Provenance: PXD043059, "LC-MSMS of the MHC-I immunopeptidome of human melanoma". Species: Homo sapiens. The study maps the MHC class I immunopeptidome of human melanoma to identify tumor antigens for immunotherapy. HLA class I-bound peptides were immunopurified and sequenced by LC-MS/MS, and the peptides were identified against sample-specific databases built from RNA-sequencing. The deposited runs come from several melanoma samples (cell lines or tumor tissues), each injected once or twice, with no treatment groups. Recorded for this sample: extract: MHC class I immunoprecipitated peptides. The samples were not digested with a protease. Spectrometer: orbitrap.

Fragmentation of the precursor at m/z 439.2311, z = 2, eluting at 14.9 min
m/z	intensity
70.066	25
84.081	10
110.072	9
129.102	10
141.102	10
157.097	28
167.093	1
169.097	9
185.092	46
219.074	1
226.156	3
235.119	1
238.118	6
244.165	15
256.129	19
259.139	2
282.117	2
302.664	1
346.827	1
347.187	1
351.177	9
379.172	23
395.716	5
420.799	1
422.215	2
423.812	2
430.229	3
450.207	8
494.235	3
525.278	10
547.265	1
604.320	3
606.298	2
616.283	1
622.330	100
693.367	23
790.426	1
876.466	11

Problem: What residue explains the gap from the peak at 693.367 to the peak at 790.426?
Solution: Gap 97.059: proline (P), residue mass 97.053.

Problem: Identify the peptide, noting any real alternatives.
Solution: SPAPSGHPK
Est. probability: 0.99
Not ruled out: none in contention

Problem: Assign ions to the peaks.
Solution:
- 70.066: P immonium
- 84.081: K-NH3 immonium
- 110.072: H immonium
- 129.102: y1-H2O
- 141.102: internal PA-CO
- 157.097: a2
- 169.097: internal PA
- 185.092: b2
- 226.156: y2-H2O
- 235.119: internal HP
- 238.118: b3-H2O
- 244.165: y2
- 256.129: b3
- 282.117: internal SGH
- 302.664: y6-H2O 2+
- 347.187: y7 2+
- 379.172: internal PSGH
- 395.716: y8 2+
- 430.229: precursor-H2O 2+
- 525.278: y5
- 547.265: internal PAPSGH
- 604.320: y6-H2O
- 616.283: b7-H2O
- 622.330: y6
- 693.367: y7
- 790.426: y8